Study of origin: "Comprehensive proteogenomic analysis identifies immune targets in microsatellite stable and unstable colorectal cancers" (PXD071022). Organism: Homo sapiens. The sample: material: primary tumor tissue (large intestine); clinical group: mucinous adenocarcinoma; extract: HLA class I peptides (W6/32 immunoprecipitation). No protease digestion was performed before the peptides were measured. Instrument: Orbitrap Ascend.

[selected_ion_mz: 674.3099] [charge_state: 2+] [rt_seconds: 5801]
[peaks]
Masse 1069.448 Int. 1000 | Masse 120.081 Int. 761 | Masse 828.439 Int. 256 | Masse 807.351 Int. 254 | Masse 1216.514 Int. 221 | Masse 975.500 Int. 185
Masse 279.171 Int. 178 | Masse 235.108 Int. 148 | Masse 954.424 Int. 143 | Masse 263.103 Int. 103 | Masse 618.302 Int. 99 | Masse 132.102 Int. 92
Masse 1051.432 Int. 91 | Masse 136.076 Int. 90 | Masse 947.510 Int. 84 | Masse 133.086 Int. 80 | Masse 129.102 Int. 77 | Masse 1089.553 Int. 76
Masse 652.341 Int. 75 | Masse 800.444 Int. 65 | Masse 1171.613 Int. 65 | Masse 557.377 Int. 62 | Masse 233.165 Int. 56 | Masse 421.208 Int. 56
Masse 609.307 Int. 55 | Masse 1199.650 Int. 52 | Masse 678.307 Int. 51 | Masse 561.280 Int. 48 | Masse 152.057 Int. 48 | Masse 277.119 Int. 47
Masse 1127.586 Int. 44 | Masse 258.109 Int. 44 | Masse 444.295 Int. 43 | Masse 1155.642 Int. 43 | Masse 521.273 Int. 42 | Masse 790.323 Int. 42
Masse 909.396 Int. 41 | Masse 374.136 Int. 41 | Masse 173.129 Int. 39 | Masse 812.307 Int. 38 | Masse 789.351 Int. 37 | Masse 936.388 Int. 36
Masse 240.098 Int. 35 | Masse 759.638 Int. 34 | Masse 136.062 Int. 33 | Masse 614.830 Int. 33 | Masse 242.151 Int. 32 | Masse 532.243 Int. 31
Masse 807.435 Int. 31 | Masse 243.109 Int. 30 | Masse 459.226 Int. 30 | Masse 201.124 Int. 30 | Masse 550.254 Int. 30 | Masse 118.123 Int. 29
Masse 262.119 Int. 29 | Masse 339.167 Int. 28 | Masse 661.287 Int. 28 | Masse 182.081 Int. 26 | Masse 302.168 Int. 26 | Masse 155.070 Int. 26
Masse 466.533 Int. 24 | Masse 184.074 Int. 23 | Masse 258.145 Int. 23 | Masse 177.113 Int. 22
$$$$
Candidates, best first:
1) KEYEQEFDFI (99%)
Modified residues: none | Formula: C63H86N12O21 | Explained intensity: 61% | Bonds covered: 8 of 9 | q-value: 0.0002 | Taxon: Homo sapiens
Fragment ions:
immonium F: 120.081
y1: 132.102
immonium Y: 136.076
int FD-CO: 235.108
int EQ-H2O: 240.098
int EQ: 258.109
b2: 258.145
int FD: 263.103
int EF: 277.119
y2: 279.171
b3: 421.208
b4-H2O: 532.243
b4: 550.254
b5-NH3: 661.287
b5: 678.307
b6-NH3: 790.323
b6: 807.351
y7-H2O: 909.396
b7: 954.424
b8-H2O: 1051.432
b8: 1069.448
b9: 1216.514
Another precursor seems to contribute: REFGAGPLFNQI/2 at m/z 674.86, with y4 521.273, b5 561.280, b6 618.302, b8 828.439, b9 975.500, b10 1089.553